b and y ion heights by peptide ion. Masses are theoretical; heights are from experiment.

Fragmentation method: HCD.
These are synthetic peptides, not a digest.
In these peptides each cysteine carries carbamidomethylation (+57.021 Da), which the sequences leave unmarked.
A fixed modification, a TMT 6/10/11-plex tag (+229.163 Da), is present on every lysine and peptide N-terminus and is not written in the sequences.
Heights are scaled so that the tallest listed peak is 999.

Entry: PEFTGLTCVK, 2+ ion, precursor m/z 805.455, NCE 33
peak(376.276, 999) y1
peak(456.266, 749) b2
peak(475.344, 190) y2
peak(603.334, 380) b3
peak(635.375, 300) y3
peak(704.382, 270) b4
peak(736.422, 410) y4
peak(761.403, 290) b5
peak(849.507, 110) y5
peak(874.487, 330) b6
peak(906.528, 400) y6
peak(975.535, 140) b7
peak(1007.576, 280) y7
peak(1135.566, 120) b8
peak(1154.644, 230) y8
peak(1234.634, 130) b9
peak(1283.687, 60) y9

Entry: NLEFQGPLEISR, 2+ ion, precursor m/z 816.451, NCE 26
peak(175.119, 418) y1
peak(262.151, 163) y2
peak(344.213, 642) b1
peak(375.235, 581) y3
peak(457.297, 530) b2
peak(504.278, 112) y4
peak(586.340, 999) b3
peak(714.414, 194) y6
peak(733.408, 357) b4
peak(771.436, 673) y7
peak(861.467, 805) b5
peak(899.495, 285) y8
peak(918.488, 510) b6
peak(1046.563, 816) y9
peak(1175.605, 520) y10
peak(1257.668, 520) b9
peak(1288.690, 408) y11
peak(1370.752, 163) b10
peak(1457.784, 214) b11

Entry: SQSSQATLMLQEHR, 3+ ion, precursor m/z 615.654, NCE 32
peak(175.119, 280) y1
peak(312.178, 270) y2
peak(317.202, 10) b1
peak(341.685, 70) y5 2+
peak(407.205, 100) y6 2+
peak(441.220, 150) y3
peak(445.261, 140) b2
peak(463.747, 60) y7 2+
peak(514.271, 120) y8 2+
peak(532.293, 250) b3
peak(549.790, 20) y9 2+
peak(569.279, 460) y4
peak(619.325, 290) b4
peak(682.363, 639) y5
peak(747.383, 420) b5
peak(813.404, 999) y6
peak(818.421, 320) b6
peak(835.922, 30) b13 2+
peak(919.468, 310) b7
peak(926.488, 390) y7
peak(1027.535, 280) y8
peak(1032.552, 130) b8
peak(1098.572, 180) y9
peak(1163.593, 60) b9
peak(1533.778, 20) b12

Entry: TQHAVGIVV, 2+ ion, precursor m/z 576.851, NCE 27
peak(217.155, 90) y2
peak(334.190, 190) b4 2+
peak(383.724, 200) b5 2+
peak(412.235, 999) b6 2+
peak(459.276, 20) b2
peak(468.777, 779) b7 2+
peak(486.329, 10) y5
peak(518.311, 390) b8 2+
peak(596.335, 40) b3
peak(667.372, 50) b4
peak(766.441, 50) b5
peak(823.462, 40) b6
peak(936.546, 40) b7

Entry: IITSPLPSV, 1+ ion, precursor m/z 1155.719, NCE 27
peak(302.171, 380) y3
peak(343.254, 320) b1
peak(415.255, 10) y4
peak(456.338, 490) b2
peak(512.308, 180) y5
peak(557.386, 430) b3
peak(599.340, 60) y6
peak(644.418, 999) b4
peak(700.388, 20) y7
peak(741.471, 30) b5
peak(813.472, 30) y8
peak(854.555, 729) b6
peak(1038.640, 20) b8

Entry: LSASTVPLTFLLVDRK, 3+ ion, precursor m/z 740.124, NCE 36
peak(266.692, 999) y2 2+
peak(324.206, 20) y3 2+
peak(343.254, 410) b1
peak(373.740, 20) y4 2+
peak(376.276, 310) y1
peak(430.286, 250) b2
peak(486.824, 60) y6 2+
peak(501.323, 160) b3
peak(532.377, 160) y2
peak(560.358, 70) y7 2+
peak(588.355, 170) b4
peak(610.882, 80) y8 2+
peak(647.404, 70) y3
peak(689.403, 519) b5
peak(715.950, 649) y10 2+
peak(746.472, 130) y4
peak(765.484, 130) y11 2+
peak(788.472, 979) b6
peak(816.008, 80) y12 2+
peak(859.556, 350) y5
peak(895.043, 160) y14 2+
peak(922.048, 40) b15 2+
peak(938.559, 470) y15 2+
peak(972.640, 130) y6
peak(998.608, 110) b8
peak(1099.656, 80) b9
peak(1119.709, 150) y7
peak(1220.756, 160) y8
peak(1246.724, 40) b10
peak(1333.840, 70) y9
peak(1430.893, 959) y10
peak(1529.962, 60) y11
peak(1631.009, 30) y12
peak(1686.988, 80) b14
peak(1718.041, 40) y13

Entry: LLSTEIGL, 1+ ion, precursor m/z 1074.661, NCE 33
peak(189.123, 20) y2
peak(302.207, 20) y3
peak(343.254, 999) b1
peak(456.338, 799) b2
peak(543.370, 460) b3
peak(644.418, 280) b4
peak(773.461, 949) b5
peak(886.545, 210) b6
peak(943.566, 70) b7